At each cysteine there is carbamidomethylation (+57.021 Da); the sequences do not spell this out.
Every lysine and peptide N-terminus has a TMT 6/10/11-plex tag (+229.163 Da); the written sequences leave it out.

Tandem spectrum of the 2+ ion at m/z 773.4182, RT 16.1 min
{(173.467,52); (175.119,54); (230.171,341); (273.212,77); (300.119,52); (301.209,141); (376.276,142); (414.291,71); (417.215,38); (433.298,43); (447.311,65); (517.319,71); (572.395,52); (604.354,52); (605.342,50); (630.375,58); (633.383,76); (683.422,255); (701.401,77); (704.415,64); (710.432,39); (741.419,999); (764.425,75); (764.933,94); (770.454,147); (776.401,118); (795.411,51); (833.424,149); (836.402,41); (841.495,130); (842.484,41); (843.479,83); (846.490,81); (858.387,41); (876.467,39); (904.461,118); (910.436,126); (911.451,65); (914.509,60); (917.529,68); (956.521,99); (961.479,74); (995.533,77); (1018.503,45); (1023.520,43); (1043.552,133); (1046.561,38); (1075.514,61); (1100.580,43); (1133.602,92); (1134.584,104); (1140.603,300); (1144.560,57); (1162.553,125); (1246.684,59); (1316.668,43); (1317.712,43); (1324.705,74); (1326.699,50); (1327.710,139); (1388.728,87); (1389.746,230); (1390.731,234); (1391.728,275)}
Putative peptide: ATTYEDIM(ox)K
Est. probability: 0.90
Precursor error: +3.7 ppm; Matched intensity: 28%; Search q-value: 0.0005; Neutral mass: 1544.822 Da
Interpreted peaks:
m/z 741.419: prec-CH4SO++
m/z 230.171: cleaved tag
m/z 376.276: y1
m/z 301.209: b1
m/z 910.436: b6
m/z 273.212: a1
m/z 572.395: y3-CH4SO
m/z 795.411: b5
m/z 1023.520: b7

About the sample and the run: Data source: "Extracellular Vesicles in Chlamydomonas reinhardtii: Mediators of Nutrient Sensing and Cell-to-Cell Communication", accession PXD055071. The material is from Chlamydomonas reinhardtii. Experimental condition: material: extracellular vesicles from culture medium. The protein sample was treated with trypsin for digestion. Mass spectrometer: Orbitrap Fusion. Fragmentation method: HCD.